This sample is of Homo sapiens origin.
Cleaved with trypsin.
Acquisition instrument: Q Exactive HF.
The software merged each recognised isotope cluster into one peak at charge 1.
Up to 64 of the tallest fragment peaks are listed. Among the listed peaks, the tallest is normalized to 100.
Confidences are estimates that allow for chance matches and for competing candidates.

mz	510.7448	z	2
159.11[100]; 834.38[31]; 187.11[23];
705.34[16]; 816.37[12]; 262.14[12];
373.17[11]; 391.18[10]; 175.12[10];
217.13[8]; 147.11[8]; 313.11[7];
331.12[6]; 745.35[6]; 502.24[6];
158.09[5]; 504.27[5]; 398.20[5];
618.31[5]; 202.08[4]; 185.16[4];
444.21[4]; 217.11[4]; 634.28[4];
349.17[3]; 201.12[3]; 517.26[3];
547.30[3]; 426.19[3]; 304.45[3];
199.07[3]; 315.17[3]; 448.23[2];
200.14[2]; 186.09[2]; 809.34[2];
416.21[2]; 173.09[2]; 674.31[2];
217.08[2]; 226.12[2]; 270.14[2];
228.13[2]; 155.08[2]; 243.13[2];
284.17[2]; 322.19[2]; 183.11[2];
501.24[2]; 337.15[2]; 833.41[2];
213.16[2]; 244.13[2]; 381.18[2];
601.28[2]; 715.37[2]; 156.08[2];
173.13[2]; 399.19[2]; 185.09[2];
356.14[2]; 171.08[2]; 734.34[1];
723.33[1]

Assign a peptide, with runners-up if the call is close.
1. SVESNIEDK	99%

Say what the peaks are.
147.11: y1 | 262.14: y2 | 391.18: y3 | 504.27: y4 | 618.31: y5 | 705.34: y6 | 834.38: y7 | 187.11: b2 | 244.13: y2-H2O | 373.17: y3-H2O | 601.28: y5-NH3 | 816.37: y7-H2O | 159.11: a2 | 199.07: internal ES-H2O | 200.14: internal NI-CO | 202.08: internal SN | 217.08: internal ES | 228.13: internal NI | 243.13: internal IE | 313.11: internal ESN-H2O | 315.17: internal SNI | 331.12: internal ESN | 444.21: internal ESNI

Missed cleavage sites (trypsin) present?
Missed cleavages: none.

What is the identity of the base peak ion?
Peak m/z 159.11 -> a2: the first 2 residues (SV), charge 1+, minus CO.